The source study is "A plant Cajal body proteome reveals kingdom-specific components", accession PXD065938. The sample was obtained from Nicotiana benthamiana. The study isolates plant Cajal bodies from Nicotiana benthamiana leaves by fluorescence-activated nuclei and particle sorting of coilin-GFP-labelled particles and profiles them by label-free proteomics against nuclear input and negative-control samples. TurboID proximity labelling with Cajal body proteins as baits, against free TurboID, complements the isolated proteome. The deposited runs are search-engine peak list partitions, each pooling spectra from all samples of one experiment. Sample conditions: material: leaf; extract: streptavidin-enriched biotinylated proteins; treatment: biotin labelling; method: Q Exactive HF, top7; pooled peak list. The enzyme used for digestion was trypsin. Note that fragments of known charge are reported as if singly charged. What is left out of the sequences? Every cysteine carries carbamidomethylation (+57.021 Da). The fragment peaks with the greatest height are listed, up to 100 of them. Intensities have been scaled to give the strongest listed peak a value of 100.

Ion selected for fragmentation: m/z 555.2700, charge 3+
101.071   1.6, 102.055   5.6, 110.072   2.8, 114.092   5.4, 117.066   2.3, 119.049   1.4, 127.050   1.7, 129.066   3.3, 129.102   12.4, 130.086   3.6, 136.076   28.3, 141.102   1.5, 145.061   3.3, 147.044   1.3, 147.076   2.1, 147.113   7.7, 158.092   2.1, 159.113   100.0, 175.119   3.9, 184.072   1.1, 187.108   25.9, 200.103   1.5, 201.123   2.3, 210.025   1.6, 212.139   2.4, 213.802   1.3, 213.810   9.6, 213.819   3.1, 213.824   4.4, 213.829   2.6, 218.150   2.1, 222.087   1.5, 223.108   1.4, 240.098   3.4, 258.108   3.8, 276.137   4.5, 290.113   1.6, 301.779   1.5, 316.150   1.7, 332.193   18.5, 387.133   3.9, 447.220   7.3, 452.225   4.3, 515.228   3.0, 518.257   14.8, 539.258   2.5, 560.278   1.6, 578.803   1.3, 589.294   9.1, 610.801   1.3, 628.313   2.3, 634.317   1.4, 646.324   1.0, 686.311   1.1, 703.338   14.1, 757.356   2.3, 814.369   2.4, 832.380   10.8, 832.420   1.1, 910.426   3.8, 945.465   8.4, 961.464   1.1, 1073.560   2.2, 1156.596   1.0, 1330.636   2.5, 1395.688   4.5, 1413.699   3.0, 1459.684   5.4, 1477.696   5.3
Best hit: SVEQM[+15.9949]KLENAADGGAK [99%]
PTMs: oxidation on M5
Elemental formula: C67H114N20O27S
Calculated mass: 1662.7883 Da
Precursor mass error: -0.1 ppm
Bonds covered: 13 of 15
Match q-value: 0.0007
Protein: Protein TIC 62, chloroplastic (LOC107784902, A0A1S3ZAZ0)
Position in protein: 120-135
Order not shown by the fragments: S1-V2
Peak annotations:
  147.113 y1
  218.150 y2
  332.193 y4
  447.220 y5
  518.257 y6
  589.294 y7
  703.338 y8
  832.380 y9
  945.465 y10
  1073.560 y11
  610.801 y12++
  1477.696 y14
  187.108 b2
  316.150 b3
  832.420 b7
  961.464 b8
  129.102 y1-H2O
  130.086 y1-NH3
  201.123 y2-NH3
  686.311 y8-NH3
  814.369 y9-H2O
  1156.596 y12-CH4SO
  578.803 y12-CH4SO++
  1330.636 y13-H2O
  1413.699 y14-CH4SO
  1459.684 y14-H2O
  159.113 a2
  129.066 internal GA
  240.098 internal EQ-H2O
  258.108 internal EQ
  276.137 internal M[+15.9949]K
  101.071 immonium Q
  102.055 immonium E